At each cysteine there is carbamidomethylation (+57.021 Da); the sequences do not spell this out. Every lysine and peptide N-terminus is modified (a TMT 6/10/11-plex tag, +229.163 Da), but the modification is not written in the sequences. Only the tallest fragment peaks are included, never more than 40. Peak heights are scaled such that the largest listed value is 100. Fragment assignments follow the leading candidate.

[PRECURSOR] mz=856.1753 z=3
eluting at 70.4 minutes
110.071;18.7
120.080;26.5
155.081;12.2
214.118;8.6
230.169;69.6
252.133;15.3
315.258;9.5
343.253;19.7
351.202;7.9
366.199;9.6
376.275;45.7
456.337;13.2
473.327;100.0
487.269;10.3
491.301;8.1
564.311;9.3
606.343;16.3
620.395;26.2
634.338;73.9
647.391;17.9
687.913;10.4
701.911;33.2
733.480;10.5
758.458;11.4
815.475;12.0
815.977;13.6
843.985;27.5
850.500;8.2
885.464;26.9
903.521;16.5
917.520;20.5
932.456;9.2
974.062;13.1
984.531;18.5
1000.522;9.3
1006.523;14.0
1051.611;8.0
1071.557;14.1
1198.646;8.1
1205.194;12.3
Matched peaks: {"376.275": "y1 +K", "473.327": "y2 +P", "620.395": "y3 +F", "733.480": "y4 +L", "1051.611": "y7 +NGF", "343.253": "b1 +I", "456.337": "b2 +I", "701.911": "b8++", "758.458": "b9++ +I", "815.475": "b10++ +N", "843.985": "b11++ +G", "917.520": "b12++ +F", "974.062": "b13++ +L", "315.258": "a1", "850.500": "precursor-NH3+++", "120.080": "F immonium", "230.169": "intact tag", "815.977": "b10++ 13C"}
Candidate peptides:
1. IITEKETEINGFLFPK	near certain, 99%
Modifications: only the fixed ones
Molecular formula: C112[13C]12H199N22[15N]3O32
Monoisotopic mass: 2565.5027 Da
Intensity explained: 57%
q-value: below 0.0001
From protein: Sterol 26-hydroxylase, mitochondrial (Cyp27a1, Q9DBG1)
Taxon: Mus musculus
Precursor neutral mass: 2565.504 Da

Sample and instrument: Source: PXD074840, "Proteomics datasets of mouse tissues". The sample derives from Mus musculus. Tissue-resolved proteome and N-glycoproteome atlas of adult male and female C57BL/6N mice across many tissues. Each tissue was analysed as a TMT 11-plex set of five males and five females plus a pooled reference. Conditions of this sample: strain: C57BL/6N; sex: male and female mixed in TMT set. Digested with trypsin. Acquired on Orbitrap Exploris 240 with HCD.